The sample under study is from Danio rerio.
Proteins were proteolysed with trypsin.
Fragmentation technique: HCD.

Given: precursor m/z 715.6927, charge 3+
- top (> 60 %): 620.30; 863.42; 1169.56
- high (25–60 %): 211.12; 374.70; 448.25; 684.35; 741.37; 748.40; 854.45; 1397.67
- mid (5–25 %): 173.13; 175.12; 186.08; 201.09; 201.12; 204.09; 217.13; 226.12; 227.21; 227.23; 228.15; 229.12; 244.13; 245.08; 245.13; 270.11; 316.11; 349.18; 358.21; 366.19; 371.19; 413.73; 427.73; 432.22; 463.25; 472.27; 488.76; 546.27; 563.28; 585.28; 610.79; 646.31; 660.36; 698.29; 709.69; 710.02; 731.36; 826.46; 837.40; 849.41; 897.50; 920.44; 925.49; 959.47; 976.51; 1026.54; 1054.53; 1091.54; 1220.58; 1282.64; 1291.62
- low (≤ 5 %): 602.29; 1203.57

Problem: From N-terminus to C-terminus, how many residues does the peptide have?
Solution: Length: 20 residues.

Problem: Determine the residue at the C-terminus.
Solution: Arginine, i.e. R.

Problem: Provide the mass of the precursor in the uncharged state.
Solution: 2144.056 Da, where the mass equals 3 times (m/z − 1.00728).

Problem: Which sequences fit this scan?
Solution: ARPFPDGLAEDIDKGDVSSR
Confidence: confident
Alternative assignments: none

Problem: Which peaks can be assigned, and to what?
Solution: 175.12 [y1], 201.09 [internal-AE], 201.12 [internal-DI-CO], 211.12 [b2-NH3], 228.15 [b2], 229.12 [internal-DI], 244.13 [internal-DK], 245.08 [internal-ED], 245.13 [y2-NH3], 270.11 [internal-PDG], 316.11 [internal-AED], 349.18 [y3], 366.19 [y7-NH3 2+], 371.19 [b7 2+], 374.70 [y7 2+], 427.73 [b8 2+], 432.22 [y8 2+], 448.25 [y4], 463.25 [b9 2+], 472.27 [b4], 488.76 [y9 2+], 546.27 [y10 2+], 563.28 [y5], 585.28 [b11 2+], 602.29 [y6-H2O], 610.79 [y11 2+], 620.30 [y6], 646.31 [y12 2+], 684.35 [b6], 709.69 [p-H2O 3+], 710.02 [p-NH3 3+], 731.36 [y14 2+], 741.37 [b7], 748.40 [y7], 826.46 [a8], 837.40 [y16 2+], 849.41 [b16 2+], 854.45 [b8], 863.42 [y8], 897.50 [a9], 925.49 [b9], 959.47 [y18 2+], 976.51 [y9], 1026.54 [a10], 1054.53 [b10], 1091.54 [y10], 1169.56 [b11], 1220.58 [y11], 1282.64 [b12], 1291.62 [y12], 1397.67 [b13]

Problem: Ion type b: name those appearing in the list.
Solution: b2, b4, b6, b7, b8, b9, b10, b11, b12, b13 and b16.

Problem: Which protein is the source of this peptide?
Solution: Elongation factor 2b (eef2b, Q6P3J5), residues 606 to 625.